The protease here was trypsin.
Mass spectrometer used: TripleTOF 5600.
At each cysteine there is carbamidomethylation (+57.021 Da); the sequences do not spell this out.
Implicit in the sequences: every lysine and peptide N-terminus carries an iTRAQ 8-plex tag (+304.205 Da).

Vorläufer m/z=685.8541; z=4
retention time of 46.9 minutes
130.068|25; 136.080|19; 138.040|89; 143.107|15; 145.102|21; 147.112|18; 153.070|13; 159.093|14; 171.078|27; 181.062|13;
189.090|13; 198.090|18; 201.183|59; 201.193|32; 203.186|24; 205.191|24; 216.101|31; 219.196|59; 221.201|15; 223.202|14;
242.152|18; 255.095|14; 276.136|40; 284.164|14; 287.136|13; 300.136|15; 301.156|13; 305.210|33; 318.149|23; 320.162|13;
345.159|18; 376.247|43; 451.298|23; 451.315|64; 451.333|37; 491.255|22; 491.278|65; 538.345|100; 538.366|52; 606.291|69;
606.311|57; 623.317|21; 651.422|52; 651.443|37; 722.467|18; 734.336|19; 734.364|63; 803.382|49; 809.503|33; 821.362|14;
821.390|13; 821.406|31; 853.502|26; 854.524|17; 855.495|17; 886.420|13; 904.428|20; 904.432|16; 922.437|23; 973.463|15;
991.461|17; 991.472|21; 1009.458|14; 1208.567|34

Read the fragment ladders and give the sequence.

The 4+ precursor ion, m/z 685.8541, has neutral mass 2739.387 Da.

The y ladder begins at 19.018 (water plus a proton) and is read from the C-terminus:
y1 451.315: +432.297 = K(+304.21)
y2 538.345: +87.030 = S
y3 651.443: +113.098 = L/I
y4 722.467: +71.024 = A
y5 809.503: +87.036 = S
Gap between the last y ion and the whole peptide (MH+): 1930.89 = a stretch of undetermined residues

b-ion series, N-terminus onward, starting at 1.007 (a proton):
b1 376.247: +375.240 = A with the terminal +304.21
b2 491.278: +115.031 = D
b3 606.311: +115.033 = D
b4 734.364: +128.053 = Q
b5 821.390: +87.026 = S
b6 922.437: +101.047 = T
b7 1009.458: +87.021 = S
b9 1208.567: +199.109 = possibly A + Q

From b 1208.567, y 809.503 and the neutral mass: 723.33 = a stretch of undetermined residues

What the steps support is ADDQSTS[199.109 Da][723.33 Da]SALSK; they leave the rest open. L = Leu or Ile.

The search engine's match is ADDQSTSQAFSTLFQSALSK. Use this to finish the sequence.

- QA: calculated 199.096, observed 199.109
- FSTLFQ: calculated 723.359, observed 723.33
The whole peptide comes to 2739.418 Da, against 2739.387 measured.

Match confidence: 0.99
Peak labels: 287.14: int SQA, 305.21: cleaved tag, 376.25: b1, 451.32: y1, 491.28: b2, 538.35: y2, 606.31: b3, 651.44: y3, 722.47: y4, 734.36: b4, 803.38: b5-18, 809.50: y5, 821.39: b5, 904.43: b6-18, 922.44: b6, 991.46: b7-18, 1009.46: b7, 1208.57: b9